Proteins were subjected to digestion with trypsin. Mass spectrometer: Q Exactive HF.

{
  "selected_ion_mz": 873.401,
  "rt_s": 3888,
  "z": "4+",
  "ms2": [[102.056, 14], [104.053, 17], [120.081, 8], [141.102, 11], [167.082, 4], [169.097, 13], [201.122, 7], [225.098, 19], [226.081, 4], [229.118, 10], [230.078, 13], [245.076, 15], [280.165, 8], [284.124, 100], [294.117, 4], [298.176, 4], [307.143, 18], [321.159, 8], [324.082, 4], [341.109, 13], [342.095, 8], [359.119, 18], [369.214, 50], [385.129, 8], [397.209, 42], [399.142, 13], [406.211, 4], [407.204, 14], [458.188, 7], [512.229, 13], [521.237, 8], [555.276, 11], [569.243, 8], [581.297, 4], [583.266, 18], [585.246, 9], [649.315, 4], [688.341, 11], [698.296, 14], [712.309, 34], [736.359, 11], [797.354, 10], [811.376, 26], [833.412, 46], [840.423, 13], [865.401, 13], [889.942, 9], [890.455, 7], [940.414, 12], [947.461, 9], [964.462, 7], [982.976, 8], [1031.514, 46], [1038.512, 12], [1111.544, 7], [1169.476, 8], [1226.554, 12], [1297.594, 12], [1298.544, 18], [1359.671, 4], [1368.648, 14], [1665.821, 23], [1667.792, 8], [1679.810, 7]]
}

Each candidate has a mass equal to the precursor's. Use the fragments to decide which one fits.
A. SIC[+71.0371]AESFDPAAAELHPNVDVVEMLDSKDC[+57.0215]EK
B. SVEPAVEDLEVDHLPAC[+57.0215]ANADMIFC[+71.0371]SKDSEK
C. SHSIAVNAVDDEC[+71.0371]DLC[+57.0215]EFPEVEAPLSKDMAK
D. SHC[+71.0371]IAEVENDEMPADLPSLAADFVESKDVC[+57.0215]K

Option: D; peptide: SHC[+71.0371]IAEVENDEMPADLPSLAADFVESKDVC[+57.0215]K. In terms of matched b and y ions, the counts are 1 for A, 0 for B, 2 for C and 27 for D.

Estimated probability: 90%
Marked peaks:
284.124,int PAD
369.214,int PSLA
1031.514,y19^2
833.412,y15^2
397.209,int PADL
712.309,b6
811.376,b7
1665.821,y15
225.098,b2
583.266,b5
1298.544,b11
359.119,int END
307.143,y2
104.053,imm. M
245.076,int DE
1368.648,y12
102.056,imm. E
512.229,b4
341.109,int END-18
865.401,y7
399.142,b3
169.097,int PA
230.078,int ND
940.414,b8
1297.594,y11
1226.554,y10
555.276,int PSLAAD
736.359,y6
141.102,int PA-28
229.118,int EV
585.246,b10^2
947.461,y17^2
889.942,y16^2
120.081,imm. F
521.237,y4
982.976,y18^2
1169.476,b10
280.165,int LPS-18
458.188,int VEND
1111.544,y9
964.462,y8
201.122,int SL
298.176,int LPS
649.315,y11^2
406.211,y3